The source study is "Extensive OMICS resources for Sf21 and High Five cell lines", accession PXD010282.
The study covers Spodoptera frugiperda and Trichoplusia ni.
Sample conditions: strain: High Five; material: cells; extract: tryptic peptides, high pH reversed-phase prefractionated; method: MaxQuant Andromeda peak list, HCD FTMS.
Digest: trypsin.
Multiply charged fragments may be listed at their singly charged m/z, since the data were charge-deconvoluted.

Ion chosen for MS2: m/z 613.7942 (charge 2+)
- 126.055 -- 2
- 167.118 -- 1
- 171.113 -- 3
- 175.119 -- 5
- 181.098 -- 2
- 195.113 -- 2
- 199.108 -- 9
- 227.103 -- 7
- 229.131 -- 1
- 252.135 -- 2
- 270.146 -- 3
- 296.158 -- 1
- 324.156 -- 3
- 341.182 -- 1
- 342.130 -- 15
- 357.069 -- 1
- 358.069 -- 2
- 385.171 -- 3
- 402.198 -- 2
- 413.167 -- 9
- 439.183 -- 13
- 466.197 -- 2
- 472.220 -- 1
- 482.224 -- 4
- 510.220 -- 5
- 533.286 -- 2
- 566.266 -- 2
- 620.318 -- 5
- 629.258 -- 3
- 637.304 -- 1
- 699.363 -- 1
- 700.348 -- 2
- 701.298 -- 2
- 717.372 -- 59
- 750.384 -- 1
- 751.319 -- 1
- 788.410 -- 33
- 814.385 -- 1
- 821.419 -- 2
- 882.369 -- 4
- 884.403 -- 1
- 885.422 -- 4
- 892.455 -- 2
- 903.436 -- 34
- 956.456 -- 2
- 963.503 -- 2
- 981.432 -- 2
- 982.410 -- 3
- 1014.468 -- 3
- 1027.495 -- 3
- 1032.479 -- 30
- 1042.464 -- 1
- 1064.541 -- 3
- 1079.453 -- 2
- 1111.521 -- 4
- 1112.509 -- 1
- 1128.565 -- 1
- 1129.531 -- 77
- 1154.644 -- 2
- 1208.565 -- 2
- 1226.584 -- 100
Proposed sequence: PPEDAPSGMVAR (99%)
Chemical formula: C51H83N15O18S
Intensity explained: 89%
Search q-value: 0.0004
Termini: one end was not made by the enzyme
Residues whose order the peaks leave open: none
What each peak is:
167.118  a2
171.113  int. VA
175.119  y1
195.113  b2
199.108  int. PE-CO
227.103  int. PE
229.131  y2-NH3
296.158  a3
324.156  b3
342.130  int. PED
413.167  int. PEDA
439.183  b4
472.220  int. PSGMV
482.224  a5
510.220  b5
533.286  y5
620.318  y6
699.363  y7-H2O
700.348  y7-NH3
717.372  y7
751.319  b8
788.410  y8
882.369  b9
885.422  y9-H2O
903.436  y9
981.432  b10
1014.468  y10-H2O
1032.479  y10
1111.521  y11-H2O
1112.509  y11-NH3
1129.531  y11
1226.584  prec